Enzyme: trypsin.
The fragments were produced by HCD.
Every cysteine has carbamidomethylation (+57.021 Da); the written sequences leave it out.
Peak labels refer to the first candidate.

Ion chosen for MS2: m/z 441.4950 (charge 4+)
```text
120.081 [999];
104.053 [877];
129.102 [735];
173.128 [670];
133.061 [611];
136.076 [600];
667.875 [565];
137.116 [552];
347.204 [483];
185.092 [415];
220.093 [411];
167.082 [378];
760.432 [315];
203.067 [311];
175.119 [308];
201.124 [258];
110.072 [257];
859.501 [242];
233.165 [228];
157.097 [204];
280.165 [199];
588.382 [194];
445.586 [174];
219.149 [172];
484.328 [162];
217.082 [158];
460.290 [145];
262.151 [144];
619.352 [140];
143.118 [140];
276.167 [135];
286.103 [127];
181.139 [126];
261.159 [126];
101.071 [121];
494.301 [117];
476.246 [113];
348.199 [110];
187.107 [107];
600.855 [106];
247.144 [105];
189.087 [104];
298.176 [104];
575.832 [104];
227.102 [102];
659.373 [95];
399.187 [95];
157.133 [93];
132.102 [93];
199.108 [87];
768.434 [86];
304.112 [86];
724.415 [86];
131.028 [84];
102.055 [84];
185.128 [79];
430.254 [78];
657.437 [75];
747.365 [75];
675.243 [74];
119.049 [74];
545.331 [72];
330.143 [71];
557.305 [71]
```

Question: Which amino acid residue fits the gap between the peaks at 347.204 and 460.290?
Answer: Gap: 113.086 | Match: leucine or isoleucine (L/I) | Residue mass: 113.084

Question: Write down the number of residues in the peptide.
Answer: 16 residues.

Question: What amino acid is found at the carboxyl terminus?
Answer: Arginine, i.e. R.

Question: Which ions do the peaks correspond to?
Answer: 175.119 -> y1 +R, 276.167 -> y2 +T, 347.204 -> y3 +A, 460.290 -> y4 +I, 588.382 -> y5 +K, 760.432 -> y7 +GD, 859.501 -> y8 +V, 430.254 -> y8^2, 494.301 -> y9^2 +K, 575.832 -> y10^2 +Y, 619.352 -> y11^2 +S, 667.875 -> y12^2 +P, 445.586 -> y12^3, 724.415 -> y13^2 +L, 280.165 -> internal PSL-H2O, 298.176 -> internal PSL, 104.053 -> imm. M, 136.076 -> imm. Y

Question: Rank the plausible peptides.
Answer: MPSLPSYKVGDKIATR
Estimated probability: 99%

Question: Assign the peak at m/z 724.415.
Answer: m/z 724.415 = y13^2; the last 13 residues (LPSYKVGDKIATR), charge 2+.

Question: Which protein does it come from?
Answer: Transketolase (TKT, P29401), residues 303 to 318.

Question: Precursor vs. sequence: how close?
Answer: The theoretical m/z is 441.4935, which gives an error of +3.5 ppm.